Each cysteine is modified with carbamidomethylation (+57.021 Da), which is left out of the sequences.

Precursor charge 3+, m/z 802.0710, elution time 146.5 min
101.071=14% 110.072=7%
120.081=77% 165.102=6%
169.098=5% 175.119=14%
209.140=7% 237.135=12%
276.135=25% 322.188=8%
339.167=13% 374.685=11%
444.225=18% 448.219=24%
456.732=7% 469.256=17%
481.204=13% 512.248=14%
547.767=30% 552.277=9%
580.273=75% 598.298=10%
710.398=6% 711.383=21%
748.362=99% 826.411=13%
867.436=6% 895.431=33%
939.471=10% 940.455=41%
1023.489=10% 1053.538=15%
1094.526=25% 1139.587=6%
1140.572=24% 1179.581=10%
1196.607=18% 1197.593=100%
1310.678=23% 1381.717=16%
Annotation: y1 = 175.119 | y2 = 322.188 | y3 = 469.256 | y4 = 598.298 | y5 = 711.383 | y6 = 826.411 | y7 = 940.455 | y8 = 1053.538 | y9 = 1140.572 | y10 = 1197.593 | y11 = 1310.678 | y12 = 1381.717 | b2 = 237.135 | b4 = 481.204 | b5 = 580.273 | b6^2 = 339.167 | b7 = 748.362 | b7^2 = 374.685 | b8 = 895.431 | b8^2 = 448.219 | b9 = 1023.489 | b9^2 = 512.248 | b10 = 1094.526 | b10^2 = 547.767 | y10-18 = 1179.581 | a2 = 209.140 | a5 = 552.277 | a8 = 867.436 | internal PA = 169.098 | internal FQ = 276.135 | internal PAFQ = 444.225 | Imm-Q = 101.071 | Imm-H = 110.072 | Imm-F = 120.081
Putative IDs:
* HVEDVPAFQALGSLNDLQ[+0.9840]FFR, confident
Monoisotopic mass: 2403.1859 Da | Protein's organism: Homo sapiens | Precursor neutral mass: 2403.191 Da

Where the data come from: The sample derives from Homo sapiens. Experimental condition: material: stimulated saliva; extract: LysC and trypsin digest; method: nano-LC C18 reversed phase, Q Exactive HF, top12 DDA HCD. Proteolytic enzyme: trypsin. Fragmentation by HCD.